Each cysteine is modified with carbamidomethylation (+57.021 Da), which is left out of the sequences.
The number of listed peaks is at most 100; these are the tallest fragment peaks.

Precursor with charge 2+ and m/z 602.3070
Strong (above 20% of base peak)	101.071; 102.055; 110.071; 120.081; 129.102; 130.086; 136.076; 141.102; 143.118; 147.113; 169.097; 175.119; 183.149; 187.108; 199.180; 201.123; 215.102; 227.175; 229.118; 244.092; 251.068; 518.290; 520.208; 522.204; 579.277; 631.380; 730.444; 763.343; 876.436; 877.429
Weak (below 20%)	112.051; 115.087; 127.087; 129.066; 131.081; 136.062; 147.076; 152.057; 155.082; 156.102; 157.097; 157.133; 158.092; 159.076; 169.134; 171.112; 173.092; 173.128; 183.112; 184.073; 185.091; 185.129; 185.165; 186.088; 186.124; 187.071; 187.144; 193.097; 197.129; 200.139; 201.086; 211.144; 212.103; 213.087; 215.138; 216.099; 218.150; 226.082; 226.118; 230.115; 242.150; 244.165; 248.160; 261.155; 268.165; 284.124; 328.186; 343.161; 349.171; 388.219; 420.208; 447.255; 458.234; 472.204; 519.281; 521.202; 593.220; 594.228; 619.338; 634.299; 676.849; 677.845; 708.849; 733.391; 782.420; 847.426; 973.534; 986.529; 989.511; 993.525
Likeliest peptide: DVIIEDVASDK
Match confidence: 99%
Elemental formula: C51H86N12O21
Calculated monoisotopic mass: 1202.6030 Da
Intensity explained: 25%
Backbone bonds with an ion: 8 of 10
Protein: Large ribosomal subunit protein bL12c (rpl12, P56345)
Residues: 65-75
Precursor neutral mass: 1202.599 Da
Cleavage: one end was not made by the enzyme
Marked peaks: 102.055 (imm. E) | 129.102 (y1-H2O+) | 130.086 (y1-NH3+) | 147.113 (y1+) | 187.108 (a2+) | 215.102 (b2+) | 328.186 (b3+) | 349.171 (y3+) | 420.208 (y4+) | 519.281 (y5+) | 634.299 (y6+) | 763.343 (y7+) | 876.436 (y8+) | 989.511 (y9+)

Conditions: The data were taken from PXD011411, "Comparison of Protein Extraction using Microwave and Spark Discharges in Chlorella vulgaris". The analysed material came from Chlorella vulgaris. Sample conditions: material: whole cells; treatment: spark discharge; extract: pellet; time: directly processed. The enzyme used for digestion was trypsin. Tandem mass spectra were obtained on Q Exactive by means of HCD fragmentation.